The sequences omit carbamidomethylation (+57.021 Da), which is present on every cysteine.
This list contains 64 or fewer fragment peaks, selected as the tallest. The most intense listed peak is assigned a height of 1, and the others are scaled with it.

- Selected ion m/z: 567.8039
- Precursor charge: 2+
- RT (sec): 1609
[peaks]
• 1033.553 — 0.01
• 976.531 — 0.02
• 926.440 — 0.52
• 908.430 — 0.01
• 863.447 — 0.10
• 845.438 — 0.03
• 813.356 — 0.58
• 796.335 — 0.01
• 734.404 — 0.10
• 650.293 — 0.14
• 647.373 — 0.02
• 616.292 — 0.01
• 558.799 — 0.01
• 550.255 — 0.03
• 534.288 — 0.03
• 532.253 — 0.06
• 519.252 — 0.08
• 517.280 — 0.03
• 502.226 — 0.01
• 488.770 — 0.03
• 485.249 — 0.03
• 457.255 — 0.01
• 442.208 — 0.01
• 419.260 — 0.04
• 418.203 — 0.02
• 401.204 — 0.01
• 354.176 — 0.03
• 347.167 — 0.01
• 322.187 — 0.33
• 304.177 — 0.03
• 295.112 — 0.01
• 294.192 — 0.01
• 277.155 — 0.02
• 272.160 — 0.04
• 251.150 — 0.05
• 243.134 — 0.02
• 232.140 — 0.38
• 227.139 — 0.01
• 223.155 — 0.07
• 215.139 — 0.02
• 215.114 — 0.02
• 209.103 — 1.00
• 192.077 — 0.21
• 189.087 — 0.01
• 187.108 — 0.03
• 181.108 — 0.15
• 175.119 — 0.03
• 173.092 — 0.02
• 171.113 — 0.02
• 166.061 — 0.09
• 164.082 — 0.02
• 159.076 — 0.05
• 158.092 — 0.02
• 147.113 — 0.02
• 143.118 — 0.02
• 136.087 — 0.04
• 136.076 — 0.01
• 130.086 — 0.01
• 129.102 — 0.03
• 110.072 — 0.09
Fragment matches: y1 +K (147.113), y4 +GSK (419.260), y5 +D (534.288), y6 +L (647.373), y7 +S (734.404), y8 +E (863.447), y9 +L (976.531), y9^2 (488.770), y10 +G (1033.553), y10^2 (517.280), b2 +TG (159.076), b3 +L (272.160), b4 +E (401.204), y1-18 (129.102), y1-17 (130.086), y8-18 (845.438), prec-18^2 (558.799)
Sequences that fit:
* TGLESLDGSKK | 90%
PTMs: none | Calculated mass: 1133.5928 Da | Error: +0.4 ppm | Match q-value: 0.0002 | Protein: rRNA-processing protein EFG1 (A0A0F7SME9) | Protein positions: 279-289 | Neutral mass: 1133.593 Da | Residues whose order the peaks leave open: G8-K10
Further peaks fit a co-eluting peptide: AHIYMTADGR/2 at m/z 567.77, with y1 (175.119), b2 (209.103), y2 (232.140), b3 (322.187), y3 (347.167), y4 (418.203), b4 (485.249), y5 (519.252), b5 (616.292), y6 (650.293), y7 (813.356), y8 (926.440)

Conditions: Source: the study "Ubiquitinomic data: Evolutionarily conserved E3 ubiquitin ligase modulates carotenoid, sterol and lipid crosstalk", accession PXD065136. Sample origin: Phaffia rhodozyma. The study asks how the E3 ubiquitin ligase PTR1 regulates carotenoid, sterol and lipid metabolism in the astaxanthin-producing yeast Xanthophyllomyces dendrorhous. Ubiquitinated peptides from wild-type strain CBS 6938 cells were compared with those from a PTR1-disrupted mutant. Sample conditions: strain: CBS 6938; genotype: wild type; material: cells; time: 12 h culture; extract: K-ε-GG ubiquitin remnant peptide enrichment. Digestion: trypsin. Spectra from Q Exactive HF-X, fragmentation method HCD.